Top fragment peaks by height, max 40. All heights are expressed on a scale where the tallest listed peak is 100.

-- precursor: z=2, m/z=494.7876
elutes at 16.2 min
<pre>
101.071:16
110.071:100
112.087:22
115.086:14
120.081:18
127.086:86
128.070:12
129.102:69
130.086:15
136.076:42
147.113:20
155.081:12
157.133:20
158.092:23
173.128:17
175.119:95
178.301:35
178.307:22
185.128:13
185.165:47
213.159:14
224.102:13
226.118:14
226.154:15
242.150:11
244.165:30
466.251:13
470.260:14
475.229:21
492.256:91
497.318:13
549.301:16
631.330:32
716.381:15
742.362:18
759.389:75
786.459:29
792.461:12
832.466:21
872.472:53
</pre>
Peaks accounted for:
ion	m/z
y1 +R	175.119
y4 +PGY	492.256
b2 +VL	213.159
b4 +QR	497.318
y1-NH3	158.092
y4-NH3	475.229
y5-NH3	631.330
y6-NH3	759.389
y7-NH3	872.472
a2	185.165
internal PG-CO	127.086
internal PG	155.081
internal LQ	242.150
imm(Q)	101.071
imm(R-NH3)	112.087
imm(Y)	136.076
ID: VLQRPGYR [60%]; else anything else [40%]
Measured neutral mass: 987.561 Da

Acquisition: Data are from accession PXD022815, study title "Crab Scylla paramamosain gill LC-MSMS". This one is from Scylla paramamosain. Protease used: trypsin. Spectra were acquired by HCD fragmentation; the instrument was Orbitrap Fusion Lumos.